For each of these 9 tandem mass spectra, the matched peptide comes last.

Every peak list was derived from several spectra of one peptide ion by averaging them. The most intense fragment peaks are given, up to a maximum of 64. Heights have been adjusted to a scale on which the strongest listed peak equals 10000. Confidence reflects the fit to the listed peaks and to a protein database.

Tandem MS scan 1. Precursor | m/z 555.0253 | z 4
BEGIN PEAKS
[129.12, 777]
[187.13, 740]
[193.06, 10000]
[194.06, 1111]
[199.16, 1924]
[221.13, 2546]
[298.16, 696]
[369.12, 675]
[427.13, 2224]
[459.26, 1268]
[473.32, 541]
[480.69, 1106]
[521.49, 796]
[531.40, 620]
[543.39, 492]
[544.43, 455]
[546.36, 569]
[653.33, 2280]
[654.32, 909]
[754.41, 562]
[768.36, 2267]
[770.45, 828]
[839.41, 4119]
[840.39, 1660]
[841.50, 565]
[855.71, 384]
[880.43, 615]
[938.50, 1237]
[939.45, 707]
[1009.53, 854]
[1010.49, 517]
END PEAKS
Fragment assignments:
y3 +HDR 427.13
y5 +IL 653.33
y6 +D 768.36
y7 +A 839.41
y8 +V 938.50
y9 +A 1009.53
y14 2+ 770.45
y16 2+ +VA 855.71
b2 +GY 221.13
a2 193.06
y5 13C 654.32
y7 13C 840.39
y8 13C 939.45
y9 13C 1010.49
Leading candidate: GYADTVAHHAGQAVADILHDR (0.90)
Molecular formula: C95H145N31O31 | Monoisotopic mass: 2216.0723 Da | Intensity explained: 69% | Bonds covered: 9 of 20 | Order not shown by the fragments: G1-Y2, A3-T5, V6-A7, H8-Q12, H19-R21

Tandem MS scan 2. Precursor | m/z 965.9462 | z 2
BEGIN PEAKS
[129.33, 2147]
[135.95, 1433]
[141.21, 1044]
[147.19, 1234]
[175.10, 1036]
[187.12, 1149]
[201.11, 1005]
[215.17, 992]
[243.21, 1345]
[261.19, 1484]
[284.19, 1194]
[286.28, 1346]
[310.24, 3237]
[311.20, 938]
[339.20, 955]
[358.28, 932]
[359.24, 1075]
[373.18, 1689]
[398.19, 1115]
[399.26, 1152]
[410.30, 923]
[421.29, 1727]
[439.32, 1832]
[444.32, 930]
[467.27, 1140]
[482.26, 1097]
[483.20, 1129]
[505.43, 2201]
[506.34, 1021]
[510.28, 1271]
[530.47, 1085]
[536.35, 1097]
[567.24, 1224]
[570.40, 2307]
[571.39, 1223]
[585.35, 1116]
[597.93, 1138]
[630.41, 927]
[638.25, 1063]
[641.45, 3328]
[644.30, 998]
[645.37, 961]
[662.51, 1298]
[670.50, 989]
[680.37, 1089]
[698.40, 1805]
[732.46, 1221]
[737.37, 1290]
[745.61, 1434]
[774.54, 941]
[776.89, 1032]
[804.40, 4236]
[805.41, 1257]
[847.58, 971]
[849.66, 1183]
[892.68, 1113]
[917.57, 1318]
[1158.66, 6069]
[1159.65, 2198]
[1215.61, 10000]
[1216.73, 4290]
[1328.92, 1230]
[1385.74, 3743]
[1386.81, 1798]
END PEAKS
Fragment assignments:
y1 +K 147.19
y2 +Y 310.24
y3 +E 439.32
y4 +M 570.40
y5 +A 641.45
y6 +Y 804.40
y7 +I 917.57
y10 +PGS 1158.66
y11 +G 1215.61
y13 +GL 1385.74
b4 243.21
y3-H2O 421.29
b6-H2O 399.26
b8-H2O 585.35
b9-H2O 698.40
a4 215.17
y6 13C 805.41
y10 13C 1159.65
y11 13C 1216.73
y13 13C 1386.81
Leading candidate: GAGGSSEGLGPGSIYAMEYK (0.99)
Molecular formula: C83H127N21O30S | Monoisotopic mass: 1929.8778 Da | Intensity explained: 52% | Bonds covered: 11 of 19 | Order not shown by the fragments: G1-G4, S5-E7, G8-L9, P11-S13

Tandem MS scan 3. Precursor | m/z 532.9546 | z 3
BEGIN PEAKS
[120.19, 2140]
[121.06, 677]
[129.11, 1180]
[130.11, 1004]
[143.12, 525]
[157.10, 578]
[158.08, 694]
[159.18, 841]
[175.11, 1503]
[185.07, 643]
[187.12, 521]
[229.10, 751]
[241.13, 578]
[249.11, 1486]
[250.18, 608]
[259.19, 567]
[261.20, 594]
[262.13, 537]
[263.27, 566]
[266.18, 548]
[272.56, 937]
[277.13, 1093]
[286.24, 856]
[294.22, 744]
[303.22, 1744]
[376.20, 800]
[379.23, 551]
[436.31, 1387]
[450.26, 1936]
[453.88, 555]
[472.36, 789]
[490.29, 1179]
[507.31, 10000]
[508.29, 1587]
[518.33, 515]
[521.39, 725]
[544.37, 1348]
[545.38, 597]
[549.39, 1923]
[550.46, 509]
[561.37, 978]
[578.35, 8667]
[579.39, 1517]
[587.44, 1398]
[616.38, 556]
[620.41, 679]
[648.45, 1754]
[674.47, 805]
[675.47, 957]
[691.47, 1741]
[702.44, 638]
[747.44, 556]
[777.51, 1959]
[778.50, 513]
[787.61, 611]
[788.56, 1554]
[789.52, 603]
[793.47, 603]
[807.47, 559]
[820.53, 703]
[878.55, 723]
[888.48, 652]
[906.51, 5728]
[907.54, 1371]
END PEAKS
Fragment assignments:
y1 +R 175.11
y3 +GA 303.22
y4 +F 450.26
y5 +G 507.31
y6 +A 578.35
y7 +L 691.47
y8 +E 820.53
b5 436.31
b6 +I 549.39
b7 +V 648.45
b8 +E 777.51
b9 +E 906.51
b9 2+ 453.88
y1-H2O 157.10
y3-NH3 286.24
y5-NH3 490.29
y6-NH3 561.37
y7-NH3 674.47
b9-H2O 888.48
a2 143.12
a6 521.39
a7 620.41
imm. F 120.19
y5 13C 508.29
b6 13C 550.46
y6 13C 579.39
b8 13C 778.50
b9 13C 907.54
Leading candidate: GIGHAIVEELAGFGAR (0.99)
Molecular formula: C71H113N21O21 | Monoisotopic mass: 1595.8420 Da | Intensity explained: 66% | Bonds covered: 10 of 15 | Order not shown by the fragments: G1-A5, G14-A15

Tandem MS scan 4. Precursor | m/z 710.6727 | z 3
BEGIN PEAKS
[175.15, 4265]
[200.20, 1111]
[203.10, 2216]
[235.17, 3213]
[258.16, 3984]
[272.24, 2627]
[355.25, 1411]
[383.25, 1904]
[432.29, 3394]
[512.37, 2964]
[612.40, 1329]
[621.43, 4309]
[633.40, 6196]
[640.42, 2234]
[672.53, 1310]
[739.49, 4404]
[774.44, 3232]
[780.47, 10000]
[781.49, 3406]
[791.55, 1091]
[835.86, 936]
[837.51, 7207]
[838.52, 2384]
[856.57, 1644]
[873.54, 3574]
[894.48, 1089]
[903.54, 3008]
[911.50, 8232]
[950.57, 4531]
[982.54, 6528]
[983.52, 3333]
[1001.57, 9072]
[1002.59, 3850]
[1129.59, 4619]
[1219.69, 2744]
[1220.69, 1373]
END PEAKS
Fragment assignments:
y5 633.40
y6 +F 780.47
y7 +M 911.50
y8 +A 982.54
y9 +F 1129.59
b6 640.42
b7 +V 739.49
b11 1219.69
y7-NH3 894.48
a6 612.40
b9 or y17 2+ 1001.57
y6 13C 781.49
y8 13C 983.52
b11 13C 1220.69
Leading candidate: KPGPMEVYVFAMFNEDQK (0.90)
Molecular formula: C97H144N22O28S2 | Monoisotopic mass: 2128.9962 Da | Intensity explained: 50% | Bonds covered: 7 of 17 | Order not shown by the fragments: K1-E6, Y8-V9, N14-K18

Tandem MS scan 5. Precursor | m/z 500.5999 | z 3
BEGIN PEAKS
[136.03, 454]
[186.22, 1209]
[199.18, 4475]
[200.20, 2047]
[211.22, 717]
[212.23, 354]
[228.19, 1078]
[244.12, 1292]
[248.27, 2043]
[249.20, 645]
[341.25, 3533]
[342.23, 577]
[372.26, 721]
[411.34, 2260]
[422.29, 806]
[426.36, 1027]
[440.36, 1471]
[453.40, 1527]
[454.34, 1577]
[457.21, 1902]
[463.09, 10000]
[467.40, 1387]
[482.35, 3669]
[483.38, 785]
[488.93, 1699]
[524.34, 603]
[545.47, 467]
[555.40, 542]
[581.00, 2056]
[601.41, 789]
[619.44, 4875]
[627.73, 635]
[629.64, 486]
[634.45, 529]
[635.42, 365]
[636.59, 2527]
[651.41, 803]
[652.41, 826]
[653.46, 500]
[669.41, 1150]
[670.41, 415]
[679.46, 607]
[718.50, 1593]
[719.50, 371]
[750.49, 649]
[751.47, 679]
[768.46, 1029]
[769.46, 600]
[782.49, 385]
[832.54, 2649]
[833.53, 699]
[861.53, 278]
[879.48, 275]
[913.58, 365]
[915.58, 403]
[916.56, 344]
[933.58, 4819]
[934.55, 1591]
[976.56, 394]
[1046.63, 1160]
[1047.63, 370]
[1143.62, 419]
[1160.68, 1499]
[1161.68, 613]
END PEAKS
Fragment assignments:
y2 +TK 248.27
y3 +Y 411.34
y4 +A 482.35
y5 +H 619.44
y6 +V 718.50
y7 +N 832.54
y8 +T 933.58
y8 2+ 467.40
y9 +L 1046.63
y10 +N 1160.68
y10 2+ 581.00
y12 3+ +PE 463.09
b2 +IP 211.22
b4 +EN 454.34
b7 +LTN 782.49
b10 2+ +VHA 545.47
y5-H2O 601.41
y8-H2O 915.58
y11-H2O 2+ 636.59
b6-NH3 651.41
a4 426.36
imm. Y 136.03
y4 13C 483.38
y6 13C 719.50
y7 13C 833.53
y8 13C 934.55
y9 13C 1047.63
y10 13C 1161.68
Leading candidate: IPENLTNVHAYTK (0.99)
Molecular formula: C67H106N18O21 | Monoisotopic mass: 1498.7780 Da | Intensity explained: 60% | Bonds covered: 11 of 12 | Order not shown by the fragments: T12-K13

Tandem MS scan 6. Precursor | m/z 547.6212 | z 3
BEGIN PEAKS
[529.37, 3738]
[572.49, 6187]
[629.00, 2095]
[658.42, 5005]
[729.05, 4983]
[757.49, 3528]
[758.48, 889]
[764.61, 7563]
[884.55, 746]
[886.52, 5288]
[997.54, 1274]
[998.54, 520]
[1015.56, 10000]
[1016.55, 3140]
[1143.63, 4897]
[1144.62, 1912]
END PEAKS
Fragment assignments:
y4 529.37
y5 +E 658.42
y6 +V 757.49
y7 +E 886.52
y8 +E 1015.56
y9 +K 1143.63
y9 2+ 572.49
y10 2+ +I 629.00
y12 2+ +EA 729.05
y13 2+ +A 764.61
b8 884.55
y8-H2O 997.54
y6 13C 758.48
y8 13C 1016.55
y9 13C 1144.62
Leading candidate: IAEAIKEEVEEQPR (0.99)
Molecular formula: C70H117N19O26 | Monoisotopic mass: 1639.8417 Da | Intensity explained: 99% | Bonds covered: 9 of 13 | Order not shown by the fragments: E3-A4, E11-R14

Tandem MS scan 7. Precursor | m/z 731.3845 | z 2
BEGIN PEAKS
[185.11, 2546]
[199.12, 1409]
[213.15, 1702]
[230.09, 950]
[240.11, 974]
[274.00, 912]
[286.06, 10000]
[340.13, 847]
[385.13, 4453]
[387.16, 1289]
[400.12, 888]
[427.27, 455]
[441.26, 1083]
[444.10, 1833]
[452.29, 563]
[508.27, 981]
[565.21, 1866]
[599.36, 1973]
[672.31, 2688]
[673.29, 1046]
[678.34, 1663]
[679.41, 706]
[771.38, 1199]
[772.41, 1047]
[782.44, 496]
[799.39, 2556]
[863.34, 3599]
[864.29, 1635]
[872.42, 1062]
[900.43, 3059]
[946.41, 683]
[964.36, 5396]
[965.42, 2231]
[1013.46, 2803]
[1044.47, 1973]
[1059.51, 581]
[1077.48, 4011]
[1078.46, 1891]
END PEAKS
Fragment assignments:
y4 508.27
y5 +G 565.21
y6 +L 678.34
y8 +GQ 863.34
y9 +T 964.36
y10 +L 1077.48
b3 +GDL 286.06
b4 +V 385.13
b6 +LT 599.36
y9-H2O 946.41
y10-H2O 1059.51
y6 13C 679.41
y8 13C 864.29
y9 13C 965.42
y10 13C 1078.46
Leading candidate: GDLVLTGQLGDVM[+15.9949]K (0.99)
Molecular formula: C62H108N16O22S | Monoisotopic mass: 1460.7545 Da | Intensity explained: 56% | Bonds covered: 7 of 13 | Order not shown by the fragments: G1-L3, G7-Q8, D11-K14

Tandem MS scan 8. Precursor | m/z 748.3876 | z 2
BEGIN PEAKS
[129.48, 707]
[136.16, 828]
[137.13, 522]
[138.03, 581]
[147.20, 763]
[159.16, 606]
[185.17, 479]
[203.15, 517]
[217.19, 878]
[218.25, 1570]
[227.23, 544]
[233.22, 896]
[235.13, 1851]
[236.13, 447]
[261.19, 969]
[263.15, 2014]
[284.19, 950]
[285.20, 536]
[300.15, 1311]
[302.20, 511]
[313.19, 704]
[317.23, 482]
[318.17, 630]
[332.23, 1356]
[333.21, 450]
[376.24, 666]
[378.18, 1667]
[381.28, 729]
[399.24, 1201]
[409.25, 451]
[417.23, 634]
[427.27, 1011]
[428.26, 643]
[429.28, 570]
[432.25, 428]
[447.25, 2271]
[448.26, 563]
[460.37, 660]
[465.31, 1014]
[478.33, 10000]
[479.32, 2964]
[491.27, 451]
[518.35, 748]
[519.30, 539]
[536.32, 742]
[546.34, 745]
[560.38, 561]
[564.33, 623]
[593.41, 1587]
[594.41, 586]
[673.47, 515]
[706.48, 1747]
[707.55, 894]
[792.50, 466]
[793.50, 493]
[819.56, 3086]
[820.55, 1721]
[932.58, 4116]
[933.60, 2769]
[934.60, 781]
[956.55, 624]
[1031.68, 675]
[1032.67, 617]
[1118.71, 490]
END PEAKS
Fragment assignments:
y1 +K 147.20
y2 +A 218.25
y3 +Y 381.28
y4 +P 478.33
y5 +D 593.41
y6 +L 706.48
y7 +L 819.56
y8 +I 932.58
y9 +V 1031.68
y10 +S 1118.71
b2 +FD 263.15
b3 +D 378.18
b4 +S 465.31
b5 +V 564.33
y4-H2O 460.37
b4-H2O 447.25
b5-H2O 546.34
a2 235.13
a5 536.32
imm. Y 136.16
y4 13C 479.32
y5 13C 594.41
y6 13C 707.55
y7 13C 820.55
y8 13C 933.60
Leading candidate: FDDSVILLDPYAK (0.99)
Molecular formula: C70H106N14O22 | Monoisotopic mass: 1494.7606 Da | Intensity explained: 64% | Bonds covered: 11 of 12 | Order not shown by the fragments: F1-D2

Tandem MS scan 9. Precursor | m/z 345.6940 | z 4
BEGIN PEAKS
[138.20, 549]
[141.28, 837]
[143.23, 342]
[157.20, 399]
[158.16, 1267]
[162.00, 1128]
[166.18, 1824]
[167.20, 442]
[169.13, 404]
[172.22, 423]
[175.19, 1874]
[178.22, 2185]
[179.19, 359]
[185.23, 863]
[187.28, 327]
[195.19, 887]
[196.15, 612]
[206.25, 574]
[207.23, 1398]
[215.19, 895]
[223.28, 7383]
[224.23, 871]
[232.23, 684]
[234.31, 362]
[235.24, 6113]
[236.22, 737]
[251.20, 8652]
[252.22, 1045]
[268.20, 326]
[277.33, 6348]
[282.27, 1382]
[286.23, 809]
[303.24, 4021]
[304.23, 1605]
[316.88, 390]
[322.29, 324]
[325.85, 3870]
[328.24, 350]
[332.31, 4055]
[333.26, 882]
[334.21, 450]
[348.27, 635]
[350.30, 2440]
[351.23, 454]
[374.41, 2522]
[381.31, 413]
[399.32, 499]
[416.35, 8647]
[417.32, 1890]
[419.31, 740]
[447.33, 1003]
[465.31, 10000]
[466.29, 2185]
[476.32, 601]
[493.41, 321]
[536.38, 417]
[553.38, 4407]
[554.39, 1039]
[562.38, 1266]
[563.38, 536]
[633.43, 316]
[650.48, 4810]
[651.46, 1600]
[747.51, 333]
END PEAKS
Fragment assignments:
y1 +R 175.19
y2 +G 232.23
y3 +A 303.24
y4 +L 416.35
y5 +H 553.38
y5 2+ 277.33
y6 +P 650.48
y6 2+ 325.85
y7 +P 747.51
y7 2+ 374.41
b2 +HL 251.20
b3 +V 350.30
b4 +D 465.31
b5 +P 562.38
b6 +A 633.43
y1-H2O 157.20
y1-NH3 158.16
y2-NH3 215.19
y3-NH3 286.23
y4-NH3 399.32
y5-NH3 536.38
b3-H2O 332.31
b4-H2O 447.33
a2 223.28
a3 322.29
b3 13C 351.23
y4 13C 417.32
b4 13C 466.29
y5 13C 554.39
b5 13C 563.38
y6 13C 651.46
Leading candidate: HLVDPAPPHLAGR (0.99)
Molecular formula: C62H98N20O16 | Monoisotopic mass: 1378.7470 Da | Intensity explained: 74% | Bonds covered: 11 of 12 | Order not shown by the fragments: H1-L2

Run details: Species: Zea mays. Peptides were fragmented with HCD. Expect fragment mass errors of up to 0.5 m/z.